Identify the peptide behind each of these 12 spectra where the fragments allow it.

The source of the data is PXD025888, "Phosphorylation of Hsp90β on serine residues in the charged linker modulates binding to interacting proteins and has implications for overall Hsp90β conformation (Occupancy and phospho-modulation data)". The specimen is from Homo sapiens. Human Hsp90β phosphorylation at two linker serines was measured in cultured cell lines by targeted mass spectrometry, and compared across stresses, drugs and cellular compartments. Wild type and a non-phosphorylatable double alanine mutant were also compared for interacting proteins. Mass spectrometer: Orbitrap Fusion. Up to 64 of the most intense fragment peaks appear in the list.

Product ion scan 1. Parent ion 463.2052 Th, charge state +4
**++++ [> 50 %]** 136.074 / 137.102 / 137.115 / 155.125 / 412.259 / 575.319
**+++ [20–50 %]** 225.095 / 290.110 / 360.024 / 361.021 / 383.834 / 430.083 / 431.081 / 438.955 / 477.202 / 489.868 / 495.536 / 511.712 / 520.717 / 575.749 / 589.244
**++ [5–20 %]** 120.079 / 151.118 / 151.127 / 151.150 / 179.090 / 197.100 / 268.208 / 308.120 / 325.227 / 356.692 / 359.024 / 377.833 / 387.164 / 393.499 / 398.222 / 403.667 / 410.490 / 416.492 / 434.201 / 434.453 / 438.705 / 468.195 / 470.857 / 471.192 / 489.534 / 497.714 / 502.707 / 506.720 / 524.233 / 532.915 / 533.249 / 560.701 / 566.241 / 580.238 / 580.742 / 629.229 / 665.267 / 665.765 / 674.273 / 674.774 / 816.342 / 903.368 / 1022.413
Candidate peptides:
- HSGSDR(+10)SS(ph)FSHYSGLK(+8), low, 40%
- HSGSDR(+10)S(ph)SFSHYSGLK(+8), very low, 30%
- HSGS(ph)DR(+10)SSFSHYSGLK(+8), very low, 25%
Neutral mass: 1848.792 Da
Fragment assignments for the first candidate: {"immonium Y": 136.074, "y1-H2O": 137.115, "y1": 155.125, "y4": 412.259, "y5": 575.319, "b2": 225.095, "b10-H3PO4++": 520.717, "precursor-H3PO4++++ isotope": 438.955, "internal YSG-H2O": 290.110, "b9-H3PO4++": 477.202, "b11-H3PO4++": 589.244, "precursor-H3PO4++++": 438.705, "b10-H2O++": 560.701, "y3": 325.227, "b8-H3PO4++": 403.667, "y2": 268.208, "immonium F": 120.079, "y6++": 356.692, "internal YSG": 308.120, "b11-H2O++": 629.229, "a2": 197.100}

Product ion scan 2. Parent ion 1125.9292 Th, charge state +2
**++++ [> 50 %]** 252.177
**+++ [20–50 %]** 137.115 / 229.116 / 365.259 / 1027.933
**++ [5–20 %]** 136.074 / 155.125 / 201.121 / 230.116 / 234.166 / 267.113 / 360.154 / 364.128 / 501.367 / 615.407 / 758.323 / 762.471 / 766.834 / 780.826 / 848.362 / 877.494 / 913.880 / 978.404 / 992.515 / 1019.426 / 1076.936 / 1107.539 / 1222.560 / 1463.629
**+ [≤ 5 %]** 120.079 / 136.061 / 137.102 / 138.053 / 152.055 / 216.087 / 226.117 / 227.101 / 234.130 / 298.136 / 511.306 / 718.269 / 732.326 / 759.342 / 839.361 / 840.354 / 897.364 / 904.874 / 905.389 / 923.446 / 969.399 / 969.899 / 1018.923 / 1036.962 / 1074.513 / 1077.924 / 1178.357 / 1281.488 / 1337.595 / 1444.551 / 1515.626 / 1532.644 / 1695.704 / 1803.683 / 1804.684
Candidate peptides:
- VEMYS(ph)GS(ph)DDDDDFNK(+8)LPK(+8), high, 95%
Neutral mass: 2249.844 Da; Order taken from the database: V1-E2, Y4-S7
Fragment assignments: {"y2": 252.177, "b2": 229.116, "y1-H2O": 137.115, "y3": 365.259, "y2-H2O": 234.166, "a2": 201.121, "b3": 360.154, "y1": 155.125, "y6": 762.471, "immonium Y": 136.074, "y7": 877.494, "precursor-H3PO4++": 1076.936, "y10": 1222.560, "y9": 1107.539, "y8": 992.515, "y13-H3PO4": 1463.629, "b2 isotope": 230.116, "y5": 615.407, "y4": 501.367, "internal FNK(+8)L": 511.306, "immonium F": 120.079, "y15-H3PO4++": 897.364, "y13-H3PO4++": 732.326, "y11": 1337.595}

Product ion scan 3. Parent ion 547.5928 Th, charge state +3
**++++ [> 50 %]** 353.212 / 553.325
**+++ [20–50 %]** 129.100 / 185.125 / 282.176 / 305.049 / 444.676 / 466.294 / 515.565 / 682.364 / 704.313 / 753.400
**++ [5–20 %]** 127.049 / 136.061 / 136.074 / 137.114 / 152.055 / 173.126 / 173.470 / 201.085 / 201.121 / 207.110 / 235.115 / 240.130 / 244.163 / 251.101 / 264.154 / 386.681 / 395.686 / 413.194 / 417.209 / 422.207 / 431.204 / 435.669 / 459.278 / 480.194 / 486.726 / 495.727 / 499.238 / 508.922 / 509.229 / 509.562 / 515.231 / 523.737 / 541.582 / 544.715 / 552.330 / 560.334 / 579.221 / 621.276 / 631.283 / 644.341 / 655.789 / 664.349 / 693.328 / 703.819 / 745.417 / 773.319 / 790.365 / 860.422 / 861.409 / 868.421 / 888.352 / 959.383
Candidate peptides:
- K(+8)R(+10)SS(ph)SEDAESLAPR(+10), low, 45%
- K(+8)R(+10)S(ph)SSEDAESLAPR(+10), very low, 35%
- K(+8)R(+10)SSS(ph)EDAESLAPR(+10), very low, 20%
Neutral mass: 1639.757 Da
Fragment assignments for the first candidate: {"y5": 553.325, "y3": 353.212, "y6": 682.364, "y4": 466.294, "b7++": 444.676, "y2": 282.176, "y7": 753.400, "y1": 185.125, "y9++": 499.238, "b8++": 480.194, "y8": 868.421, "b7-H3PO4++": 395.686, "b8-H3PO4": 861.409, "internal SL-CO": 173.126, "y6-H2O": 664.349, "b8-H3PO4++": 431.204, "b7-H3PO4": 790.365, "b7-H2O++": 435.669, "internal SL": 201.121, "b9++": 544.715, "b7": 888.352, "precursor-H2O+++": 541.582, "b10-H2O++": 579.221, "internal AE": 201.085, "b4-H3PO4": 459.278, "b9-H3PO4++": 495.727, "b8": 959.383, "b6": 773.319}

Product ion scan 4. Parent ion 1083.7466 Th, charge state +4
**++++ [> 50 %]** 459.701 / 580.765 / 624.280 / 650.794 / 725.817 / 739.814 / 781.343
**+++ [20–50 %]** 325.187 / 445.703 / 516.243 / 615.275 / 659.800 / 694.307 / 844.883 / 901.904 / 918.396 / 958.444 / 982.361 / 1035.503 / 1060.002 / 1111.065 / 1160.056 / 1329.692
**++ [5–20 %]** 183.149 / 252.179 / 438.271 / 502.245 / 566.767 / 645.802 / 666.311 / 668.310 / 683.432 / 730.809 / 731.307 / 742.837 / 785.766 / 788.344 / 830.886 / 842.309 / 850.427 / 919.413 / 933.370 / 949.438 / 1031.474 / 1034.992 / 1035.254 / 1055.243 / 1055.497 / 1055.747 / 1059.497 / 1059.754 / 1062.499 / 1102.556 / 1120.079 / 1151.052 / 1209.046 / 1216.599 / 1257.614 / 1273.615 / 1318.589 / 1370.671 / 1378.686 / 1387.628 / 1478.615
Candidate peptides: unassigned
Neutral mass: 4330.957 Da

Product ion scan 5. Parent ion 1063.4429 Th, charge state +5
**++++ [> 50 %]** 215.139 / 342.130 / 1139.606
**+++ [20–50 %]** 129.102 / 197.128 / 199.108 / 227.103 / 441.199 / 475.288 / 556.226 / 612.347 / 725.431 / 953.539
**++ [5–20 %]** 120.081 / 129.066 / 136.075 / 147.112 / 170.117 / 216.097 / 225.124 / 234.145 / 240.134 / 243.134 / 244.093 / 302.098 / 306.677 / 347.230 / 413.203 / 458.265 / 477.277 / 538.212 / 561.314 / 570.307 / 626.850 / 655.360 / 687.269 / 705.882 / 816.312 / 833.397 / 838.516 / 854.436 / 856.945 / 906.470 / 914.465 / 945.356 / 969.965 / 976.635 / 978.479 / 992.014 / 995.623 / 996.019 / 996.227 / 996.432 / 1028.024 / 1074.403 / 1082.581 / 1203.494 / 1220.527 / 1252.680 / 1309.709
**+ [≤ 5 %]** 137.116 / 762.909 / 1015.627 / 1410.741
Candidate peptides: not identified
Neutral mass: 5312.178 Da

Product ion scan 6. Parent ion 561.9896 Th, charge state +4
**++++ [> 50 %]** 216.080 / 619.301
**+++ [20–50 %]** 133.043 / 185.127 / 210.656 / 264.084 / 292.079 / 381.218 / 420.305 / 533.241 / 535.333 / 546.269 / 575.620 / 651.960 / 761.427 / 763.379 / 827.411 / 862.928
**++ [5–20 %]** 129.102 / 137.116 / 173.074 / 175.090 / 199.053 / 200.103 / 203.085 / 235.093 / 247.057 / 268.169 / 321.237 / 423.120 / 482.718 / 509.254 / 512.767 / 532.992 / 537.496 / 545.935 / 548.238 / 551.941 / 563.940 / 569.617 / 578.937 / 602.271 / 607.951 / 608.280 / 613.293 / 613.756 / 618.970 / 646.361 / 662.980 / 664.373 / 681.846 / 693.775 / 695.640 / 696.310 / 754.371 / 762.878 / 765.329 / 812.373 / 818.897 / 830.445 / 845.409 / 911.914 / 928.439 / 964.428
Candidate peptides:
- C(cam)MMAQYNR(+10)HDS(ph)PEDVK(+8)R(+10), very high, 99%
Neutral mass: 2243.929 Da; Order taken from the database: A4-Q5, Y6-S11
Fragment assignments: {"a2": 264.084, "y12-H3PO4++": 763.379, "y6": 761.427, "y1": 185.127, "y6++": 381.218, "y14-H3PO4++": 862.928, "y3": 420.305, "y4": 535.333, "b2": 292.079, "y13-H3PO4++": 827.411, "y3++": 210.656, "y15+++": 651.960, "a1": 133.043, "internal NR(+10)HD": 533.241, "y14+++": 608.280, "internal MA-CO": 175.090, "y2": 321.237, "y11-H3PO4++": 681.846, "precursor-H3PO4++++": 537.496, "b3": 423.120, "y7-H3PO4": 830.445, "y5": 664.373, "internal AQ": 200.103, "y12++": 812.373, "b11-H3PO4++": 693.775, "internal MA": 203.085, "y16+++": 695.640, "y5-H2O": 646.361, "y14++": 911.914, "y4++": 268.169}

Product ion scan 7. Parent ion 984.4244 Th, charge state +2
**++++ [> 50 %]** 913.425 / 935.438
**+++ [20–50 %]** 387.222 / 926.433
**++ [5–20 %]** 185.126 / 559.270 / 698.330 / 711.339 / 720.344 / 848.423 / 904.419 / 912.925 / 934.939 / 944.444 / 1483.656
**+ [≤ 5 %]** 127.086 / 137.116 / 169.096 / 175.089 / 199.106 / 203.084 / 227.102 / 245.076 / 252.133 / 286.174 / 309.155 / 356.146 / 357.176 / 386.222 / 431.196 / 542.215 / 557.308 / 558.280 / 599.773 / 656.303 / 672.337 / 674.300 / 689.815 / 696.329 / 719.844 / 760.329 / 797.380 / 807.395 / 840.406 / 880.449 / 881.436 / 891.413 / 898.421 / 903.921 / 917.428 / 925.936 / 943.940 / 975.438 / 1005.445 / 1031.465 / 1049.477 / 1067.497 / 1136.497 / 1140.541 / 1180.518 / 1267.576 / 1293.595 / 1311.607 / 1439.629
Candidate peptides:
- AMLDQLMGTS(ph)R(+10)DGDTTR(+10), moderate, 75%
- AMLDQLMGT(ph)SR(+10)DGDTTR(+10), very low, 20%
Neutral mass: 1966.834 Da
Fragment assignments for the first candidate: {"precursor-H3PO4++": 935.438, "y3": 387.222, "y13-H3PO4++": 720.344, "y1": 185.126, "b14-H3PO4": 1483.656, "b12-H3PO4": 1311.607, "b2": 203.084, "a2": 175.089, "b6": 672.337, "precursor-H2O++": 975.438, "internal LDQ": 357.176, "y13-H2O++": 760.329, "y6": 674.300, "y10-H3PO4": 1067.497, "y7": 840.406, "y11-H3PO4++": 599.773, "b4": 431.196, "y2": 286.174}

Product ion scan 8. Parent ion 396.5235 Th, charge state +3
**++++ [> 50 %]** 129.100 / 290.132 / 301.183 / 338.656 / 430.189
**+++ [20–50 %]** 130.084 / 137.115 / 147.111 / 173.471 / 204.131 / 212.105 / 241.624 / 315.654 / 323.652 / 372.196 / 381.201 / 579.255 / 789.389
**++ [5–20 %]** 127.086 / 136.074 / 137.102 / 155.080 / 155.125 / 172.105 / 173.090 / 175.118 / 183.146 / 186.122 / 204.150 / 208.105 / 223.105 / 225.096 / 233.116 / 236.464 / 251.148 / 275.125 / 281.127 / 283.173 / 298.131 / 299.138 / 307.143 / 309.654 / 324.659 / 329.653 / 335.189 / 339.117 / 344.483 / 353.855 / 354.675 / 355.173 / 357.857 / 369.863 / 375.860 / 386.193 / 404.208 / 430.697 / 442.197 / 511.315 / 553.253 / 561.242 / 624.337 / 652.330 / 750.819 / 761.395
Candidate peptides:
- HERSS(ph)PLPGK, high, 85%
- HERS(ph)SPLPGK, very low, 15%
Neutral mass: 1186.549 Da; Order taken from the database: H1-R3, S4-S5, P6-L7
Fragment assignments for the first candidate: {"b5-H3PO4++": 290.132, "y3": 301.183, "y1-H2O": 129.100, "b6-H3PO4++": 338.656, "y1-NH3": 130.084, "b5-H3PO4": 579.255, "y1": 147.111, "y2": 204.131, "b3++": 212.105, "b7-H3PO4": 789.389, "b5++": 339.117, "y5": 511.315, "y2-H2O": 186.122, "y3-H2O": 283.173}

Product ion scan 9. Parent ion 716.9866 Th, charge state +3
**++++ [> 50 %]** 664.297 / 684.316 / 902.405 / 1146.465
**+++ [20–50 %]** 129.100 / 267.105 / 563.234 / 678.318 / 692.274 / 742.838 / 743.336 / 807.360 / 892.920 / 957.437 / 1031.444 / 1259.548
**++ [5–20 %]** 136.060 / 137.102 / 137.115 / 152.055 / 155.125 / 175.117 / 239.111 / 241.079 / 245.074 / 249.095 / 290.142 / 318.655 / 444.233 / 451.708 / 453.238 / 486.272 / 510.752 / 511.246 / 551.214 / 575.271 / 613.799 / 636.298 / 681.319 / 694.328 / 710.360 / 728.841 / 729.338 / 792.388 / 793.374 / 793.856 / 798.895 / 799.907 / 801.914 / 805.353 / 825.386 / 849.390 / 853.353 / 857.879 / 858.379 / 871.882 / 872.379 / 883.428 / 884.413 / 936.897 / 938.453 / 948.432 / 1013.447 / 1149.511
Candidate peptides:
- HESGAS(ph)IKIDEPLEGSEDR, moderate, 70%
- HES(ph)GASIKIDEPLEGSEDR, very low, 25%
Neutral mass: 2147.938 Da
Fragment assignments for the first candidate: {"y8": 902.405, "precursor-H3PO4+++": 684.316, "b7-H3PO4": 664.297, "y10": 1146.465, "b2": 267.105, "y17-H3PO4++": 892.920, "y5": 563.234, "y6": 692.274, "y11": 1259.548, "y9": 1031.444, "y18-H3PO4++": 957.437, "y7": 805.353, "y8++": 451.708, "a2": 239.111, "y1": 175.117, "b10-H3PO4++": 510.752, "b9-H3PO4++": 453.238, "b2-H2O": 249.095, "b6-H3PO4": 551.214, "b8-H3PO4": 792.388, "b11-H3PO4++": 575.271, "y2": 290.142, "b13++": 729.338, "y12++": 694.328, "y9-H2O": 1013.447, "y8-H2O": 884.413, "internal DE": 245.074, "b14++": 793.856, "b10-H3PO4++ isotope": 511.246}

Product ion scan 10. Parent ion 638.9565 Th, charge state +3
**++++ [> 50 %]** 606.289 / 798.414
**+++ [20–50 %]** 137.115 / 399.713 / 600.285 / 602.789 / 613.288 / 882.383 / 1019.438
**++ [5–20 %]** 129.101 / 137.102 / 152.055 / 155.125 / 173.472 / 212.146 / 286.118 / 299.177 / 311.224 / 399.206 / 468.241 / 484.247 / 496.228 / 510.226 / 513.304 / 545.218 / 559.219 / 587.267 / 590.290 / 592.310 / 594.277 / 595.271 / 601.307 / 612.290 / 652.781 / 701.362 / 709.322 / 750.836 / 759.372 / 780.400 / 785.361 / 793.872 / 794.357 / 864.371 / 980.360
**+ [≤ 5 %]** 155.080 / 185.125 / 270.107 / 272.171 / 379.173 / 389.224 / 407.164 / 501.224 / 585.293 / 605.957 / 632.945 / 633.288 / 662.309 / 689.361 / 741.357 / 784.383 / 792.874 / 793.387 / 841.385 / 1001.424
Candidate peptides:
- R(+10)TFS(ph)EPGDHPGMLTSGK(+8), moderate, 80%
- R(+10)T(ph)FSEPGDHPGMLTSGK(+8), very low, 15%
Neutral mass: 1913.848 Da
Fragment assignments for the first candidate: {"precursor-H3PO4+++": 606.289, "y8": 798.414, "b8-H3PO4": 882.383, "b5-H3PO4": 613.288, "y1-H2O": 137.115, "y8++": 399.713, "y12++": 602.789, "b9-H3PO4": 1019.438, "b9-H3PO4++": 510.226, "y7": 701.362, "y2": 212.146, "b12-H3PO4++": 652.781, "y3": 299.177, "b8": 980.360, "y9++": 468.241, "y1": 155.125, "b4-H3PO4": 484.247, "b11-H3PO4++": 587.267, "y8-H2O": 780.400, "y12-NH3++": 594.277, "y5": 513.304, "internal PGML": 399.206, "internal PGM": 286.118, "b13-H3PO4++": 709.322, "b9++": 559.219, "precursor-H2O+++": 632.945, "internal PGDH": 407.164, "precursor-H2O+++ isotope": 633.288, "internal PG": 155.080, "internal PGD": 270.107}

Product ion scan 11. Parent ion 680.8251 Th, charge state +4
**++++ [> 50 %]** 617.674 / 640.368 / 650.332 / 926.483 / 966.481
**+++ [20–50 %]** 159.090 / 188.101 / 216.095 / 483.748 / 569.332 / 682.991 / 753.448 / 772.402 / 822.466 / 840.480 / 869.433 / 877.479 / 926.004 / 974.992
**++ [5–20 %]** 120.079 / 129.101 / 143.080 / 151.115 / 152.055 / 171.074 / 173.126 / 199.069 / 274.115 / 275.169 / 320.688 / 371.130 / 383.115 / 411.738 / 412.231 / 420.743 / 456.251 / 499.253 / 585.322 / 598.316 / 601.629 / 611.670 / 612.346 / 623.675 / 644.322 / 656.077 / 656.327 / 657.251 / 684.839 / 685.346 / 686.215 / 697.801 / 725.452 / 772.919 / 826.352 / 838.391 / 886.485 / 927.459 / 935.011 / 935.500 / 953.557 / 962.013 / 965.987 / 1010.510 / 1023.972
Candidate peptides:
- RVAELALSLSSTS(ph)DDEPPSSVSHGAK, low, 45%
- RVAELALSLSS(ph)TSDDEPPSSVSHGAK, very low, 25%
- RVAELALSLS(ph)STSDDEPPSSVSHGAK, very low, 20%
- RVAELALSLSST(ph)SDDEPPSSVSHGAK, very low, 5%
Neutral mass: 2719.271 Da
Fragment assignments for the first candidate: {"b6": 640.368, "y10": 966.481, "y10++": 483.748, "b8-H2O": 822.466, "b5": 569.332, "y9": 869.433, "b8": 840.480, "b7": 753.448, "b4": 456.251, "y7": 685.346, "a7": 725.452, "y4": 412.231, "b8-H2O++": 411.738, "precursor-H3PO4++++": 656.327, "y1-H2O": 129.101, "y5": 499.253, "b9": 953.557, "b2-NH3++": 120.079, "y6": 598.316, "y14-H3PO4++": 697.801, "b8++": 420.743, "y3": 275.169, "b6++": 320.688}

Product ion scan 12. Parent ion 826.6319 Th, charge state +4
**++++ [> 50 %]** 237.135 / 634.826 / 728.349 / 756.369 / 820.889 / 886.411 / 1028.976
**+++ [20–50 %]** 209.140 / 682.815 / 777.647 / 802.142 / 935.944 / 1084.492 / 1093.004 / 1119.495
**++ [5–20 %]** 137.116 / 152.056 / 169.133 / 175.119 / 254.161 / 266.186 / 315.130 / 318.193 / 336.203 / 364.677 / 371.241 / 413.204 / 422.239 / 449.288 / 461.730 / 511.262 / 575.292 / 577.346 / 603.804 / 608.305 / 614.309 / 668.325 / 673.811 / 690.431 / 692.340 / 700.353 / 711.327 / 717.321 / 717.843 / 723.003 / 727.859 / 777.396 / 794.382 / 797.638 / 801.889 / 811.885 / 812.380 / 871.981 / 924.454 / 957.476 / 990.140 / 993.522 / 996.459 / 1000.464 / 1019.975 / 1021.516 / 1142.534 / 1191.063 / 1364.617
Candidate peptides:
- RPQYS(ph)NPPVQGEVMEGADNQGAGEQGRPVR, very high, 98%
Neutral mass: 3302.498 Da; Order taken from the database: R1-P2, Q3-P7, N19-R27, P28-V29
Fragment assignments: {"b6-H3PO4": 728.349, "y17++": 886.411, "y15++": 756.369, "y20++": 1028.976, "y16++": 820.889, "y12++": 634.826, "b2-NH3": 237.135, "y18++": 935.944, "y21++": 1093.004, "precursor-H3PO4++++": 802.142, "y21-NH3++": 1084.492, "b9": 1119.495, "b9-H3PO4": 1021.516, "b2": 254.161, "y19++": 1000.464, "internal PPVQ": 422.239, "y23++": 1191.063, "b6-H3PO4++": 364.677, "b7-H3PO4++": 413.204, "b12-H3PO4++": 668.325, "internal PPVQGE": 608.305, "y13++": 692.340, "b8-H3PO4++": 461.730, "b10-H3PO4++": 575.292, "b9-H3PO4++": 511.262, "y16-NH3++": 812.380, "y14++": 727.859, "b12++": 717.321, "b11-H3PO4++": 603.804, "y22++": 1142.534, "y16-H2O++": 811.885, "y3": 371.241, "internal QGE": 315.130, "b5-H3PO4": 614.309, "y20-H2O++": 1019.975, "y1": 175.119, "y23+++": 794.382}